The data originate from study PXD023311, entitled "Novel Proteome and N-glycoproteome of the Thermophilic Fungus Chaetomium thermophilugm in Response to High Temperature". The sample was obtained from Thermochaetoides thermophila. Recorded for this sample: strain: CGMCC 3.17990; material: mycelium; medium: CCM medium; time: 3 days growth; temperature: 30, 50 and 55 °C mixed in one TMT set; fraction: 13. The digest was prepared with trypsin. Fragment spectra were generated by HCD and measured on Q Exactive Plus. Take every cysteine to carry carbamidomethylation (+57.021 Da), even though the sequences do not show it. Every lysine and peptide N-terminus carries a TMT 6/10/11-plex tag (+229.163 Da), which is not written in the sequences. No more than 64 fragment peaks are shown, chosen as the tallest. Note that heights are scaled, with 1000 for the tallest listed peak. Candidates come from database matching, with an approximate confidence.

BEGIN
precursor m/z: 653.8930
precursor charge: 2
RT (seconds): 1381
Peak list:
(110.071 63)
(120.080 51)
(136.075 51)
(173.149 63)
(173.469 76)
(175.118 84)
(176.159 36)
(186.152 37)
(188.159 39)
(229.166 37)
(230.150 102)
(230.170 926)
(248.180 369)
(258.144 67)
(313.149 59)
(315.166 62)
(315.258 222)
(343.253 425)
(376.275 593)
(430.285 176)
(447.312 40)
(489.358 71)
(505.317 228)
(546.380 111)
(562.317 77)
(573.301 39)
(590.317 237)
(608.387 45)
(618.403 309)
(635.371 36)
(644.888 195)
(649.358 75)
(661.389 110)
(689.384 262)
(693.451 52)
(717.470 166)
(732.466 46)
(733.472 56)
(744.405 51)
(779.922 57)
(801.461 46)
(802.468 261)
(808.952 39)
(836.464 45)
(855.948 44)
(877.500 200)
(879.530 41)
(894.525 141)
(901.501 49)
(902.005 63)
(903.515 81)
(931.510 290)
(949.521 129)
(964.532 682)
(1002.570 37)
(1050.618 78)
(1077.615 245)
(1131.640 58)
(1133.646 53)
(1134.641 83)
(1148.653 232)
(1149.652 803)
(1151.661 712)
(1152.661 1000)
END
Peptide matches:
1. LSCVLEK (confident, 99%)
Formula: C52[13C]8H105N11[15N]2O16S
Mass error: -1.3 ppm
Explained intensity: 49%
Cleavages seen: 6 of 6
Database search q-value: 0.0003
Source protein: Translocase of outer membrane 40 kDa subunit (CTHT_0028620, G0S7S2)
Residues whose order the peaks leave open: none
Marked peaks:
376.275  y1+
505.317  y2+
618.403  y3+
717.470  y4+
877.500  y5+
964.532  y6+
343.253  b1+
430.285  b2+
590.317  b3+
689.384  b4+
802.468  b5+
931.510  b6+
315.258  a1+
562.317  a3+
661.389  a4+
903.515  a6+
644.888  parent-H2O++
230.170  intact tag